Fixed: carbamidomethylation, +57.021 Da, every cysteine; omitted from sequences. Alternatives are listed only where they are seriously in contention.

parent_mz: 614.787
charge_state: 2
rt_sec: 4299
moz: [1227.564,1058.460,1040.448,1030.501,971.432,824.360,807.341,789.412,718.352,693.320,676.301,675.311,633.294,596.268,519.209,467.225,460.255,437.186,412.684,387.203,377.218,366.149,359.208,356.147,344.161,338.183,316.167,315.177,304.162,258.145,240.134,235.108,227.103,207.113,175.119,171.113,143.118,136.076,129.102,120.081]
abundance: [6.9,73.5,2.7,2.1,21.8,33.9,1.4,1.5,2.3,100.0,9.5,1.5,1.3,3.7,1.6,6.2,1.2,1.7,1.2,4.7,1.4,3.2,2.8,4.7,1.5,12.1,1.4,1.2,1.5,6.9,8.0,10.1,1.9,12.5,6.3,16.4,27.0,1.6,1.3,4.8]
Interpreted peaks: 693.320 y5, 1058.460 y8, 824.360 y6, 143.118 a2, 971.432 y7, 171.113 b2, 207.113 SF-CO internal, 338.183 y2, 235.108 SF internal, 676.301 y5-NH3, 240.134 b3-H2O, 258.145 b3, 175.119 y1, 467.225 y3, 120.081 imm F, 387.203 b4-H2O, 356.147 PEE internal, 596.268 y4, 366.149 SFM internal, 1040.448 y8-H2O, 227.103 PE internal, 136.076 imm Y, 519.209 PEEY internal, 675.311 y5-H2O, 807.341 y6-NH3, 412.684 y6^2+
Matches: {"AVSFMPEEYR": 0.99}
Modifications: none
Monoisotopic mass: 1227.5594 Da
Backbone bonds with an ion: 8 of 9
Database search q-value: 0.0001
Order taken from the database: A1-V2

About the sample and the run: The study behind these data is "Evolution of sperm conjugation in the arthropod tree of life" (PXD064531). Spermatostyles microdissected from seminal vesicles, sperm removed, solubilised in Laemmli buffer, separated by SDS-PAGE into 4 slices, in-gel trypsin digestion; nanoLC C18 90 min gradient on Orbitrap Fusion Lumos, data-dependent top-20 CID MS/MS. Conditions of this sample: organism: Cuerna striata; material: spermatostyles (pooled from several males); extract: SDS-PAGE gel slice, in-gel tryptic digest; fraction: gel slice 3. The protease here was trypsin. Spectrometer: Orbitrap Fusion Lumos.